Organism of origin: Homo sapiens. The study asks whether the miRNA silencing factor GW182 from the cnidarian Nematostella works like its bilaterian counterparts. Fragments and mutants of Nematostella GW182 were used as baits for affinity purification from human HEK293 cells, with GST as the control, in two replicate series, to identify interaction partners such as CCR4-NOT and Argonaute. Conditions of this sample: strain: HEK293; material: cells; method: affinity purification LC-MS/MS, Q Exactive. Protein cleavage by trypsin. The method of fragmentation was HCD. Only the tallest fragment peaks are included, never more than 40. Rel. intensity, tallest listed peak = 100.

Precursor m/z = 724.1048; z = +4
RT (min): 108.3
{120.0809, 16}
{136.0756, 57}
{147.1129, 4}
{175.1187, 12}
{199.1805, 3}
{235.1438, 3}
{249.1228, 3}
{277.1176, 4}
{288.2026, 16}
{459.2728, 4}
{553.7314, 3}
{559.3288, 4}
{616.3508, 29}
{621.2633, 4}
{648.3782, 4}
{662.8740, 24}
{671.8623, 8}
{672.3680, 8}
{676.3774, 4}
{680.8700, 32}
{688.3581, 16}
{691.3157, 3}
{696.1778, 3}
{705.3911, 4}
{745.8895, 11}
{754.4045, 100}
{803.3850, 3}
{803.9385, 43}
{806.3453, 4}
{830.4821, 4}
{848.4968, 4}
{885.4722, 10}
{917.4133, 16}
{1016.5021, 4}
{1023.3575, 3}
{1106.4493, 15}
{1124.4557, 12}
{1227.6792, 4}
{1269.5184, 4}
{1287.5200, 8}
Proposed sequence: YNYHLDSSGSYVFENTVATVMALRR
How sure: 90%
Competing matches: n/a
Calculated monoisotopic mass: 2892.3865 Da
Error: +1.2 ppm
Backbone bonds with an ion: 10 of 24
Order not fixed by the main ion series: Y1-L5, S7-S10, T16-V17, A18-R24
Peak assignments: F immonium 120.0809, Y immonium 136.0756, y1 175.1187, int. FE-CO 249.1228, int. FE 277.1176, y8 2+ 459.2728, b10-H2O 2+ 553.7314, y10 2+ 559.3288, y11 2+ 616.3508, y12-H2O 2+ 671.8623, y12-H2O 2+ M+1 672.3680, y12 2+ 680.8700, b5 691.3157, y13-NH3 2+ 745.8895, y13 2+ 754.4045, y14 2+ 803.9385, b6 806.3453, y15 2+ 885.4722, b10-H2O 1106.4493, b10 1124.4557, b11-H2O 1269.5184, b11 1287.5200